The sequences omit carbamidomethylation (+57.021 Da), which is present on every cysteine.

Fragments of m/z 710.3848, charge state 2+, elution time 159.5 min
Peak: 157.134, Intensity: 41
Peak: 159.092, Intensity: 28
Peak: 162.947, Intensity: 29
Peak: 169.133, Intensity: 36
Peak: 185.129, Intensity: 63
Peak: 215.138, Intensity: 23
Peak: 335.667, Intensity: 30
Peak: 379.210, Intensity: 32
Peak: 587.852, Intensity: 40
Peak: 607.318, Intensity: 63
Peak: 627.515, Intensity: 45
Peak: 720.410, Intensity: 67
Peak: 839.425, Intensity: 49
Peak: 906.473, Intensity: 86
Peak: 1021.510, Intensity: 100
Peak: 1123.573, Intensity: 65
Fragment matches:
- a2+, 157.134
- Imm-W, 159.092
- b2+, 185.129
- int(LT), 215.138
- y3+, 379.210
- y5+, 607.318
- y6+, 720.410
- y7+, 906.473
- y8+, 1021.510
Top candidate: LALTDWLVEFGR
Certainty: 0.99
Competing matches: none in contention
Modifications: none | Chemical formula: C67H102N16O18 | Precursor mass error: -0.5 ppm | Matched intensity: 63% | Bond coverage: 6 of 11 | Order taken from the database: L1-A2, L3-T4, V8-E9, F10-R12

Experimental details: Experimental condition: organism: Carassius carassius. Proteolytic enzyme: trypsin. The instrument was Q Exactive.